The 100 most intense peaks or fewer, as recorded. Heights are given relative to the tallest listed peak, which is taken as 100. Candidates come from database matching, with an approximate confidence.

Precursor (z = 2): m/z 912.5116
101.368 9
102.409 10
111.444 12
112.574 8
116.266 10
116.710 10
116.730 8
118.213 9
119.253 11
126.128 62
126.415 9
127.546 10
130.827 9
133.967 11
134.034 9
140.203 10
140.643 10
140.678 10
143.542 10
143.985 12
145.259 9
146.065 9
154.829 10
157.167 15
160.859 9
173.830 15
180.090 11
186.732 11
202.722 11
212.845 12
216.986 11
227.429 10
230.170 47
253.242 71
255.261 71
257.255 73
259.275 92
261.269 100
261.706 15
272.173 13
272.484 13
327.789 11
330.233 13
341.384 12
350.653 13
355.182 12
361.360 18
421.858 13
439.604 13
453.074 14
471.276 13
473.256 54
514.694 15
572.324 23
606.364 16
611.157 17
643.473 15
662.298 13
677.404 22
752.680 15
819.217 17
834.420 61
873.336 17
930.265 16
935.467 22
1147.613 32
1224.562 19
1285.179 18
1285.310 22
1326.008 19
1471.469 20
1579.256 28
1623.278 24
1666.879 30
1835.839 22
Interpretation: [+229.1629]-QDVFDTLVATEK[+229.1629]
Confidence in the match: 0.99
Formula: C76[13C]8H136N16[15N]2O26
Calculated monoisotopic mass: 1823.0082 Da
Precursor mass error: +0.2 ppm
Source protein: Patched 1 (MGAL_10B005736, A0A8B6DY98)
Protein positions: 1076-1087
Precursor neutral mass: 1823.009 Da
Order not fixed by the main ion series: Q1-D2, F4-D5, L7-V8, T10-K12
Identified fragments: 126.128 -> tag reporter, 834.420 -> b5, 473.256 -> b2, 230.170 -> tag ion, 1147.613 -> b8, 572.324 -> b3, 935.467 -> b6, 677.404 -> y4, 606.364 -> y3, 330.233 -> a1

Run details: Species: Mytilus galloprovincialis. Sample conditions: run type: fraction series; material: gills; mixed conditions: control, solvent control (acetone) and TDCPP 10 µg/L at 7 and 28 days; extract: high pH reversed-phase peptide fraction; fraction: fraction 4. Digestion protease: trypsin. The spectra were recorded on LTQ Orbitrap Elite.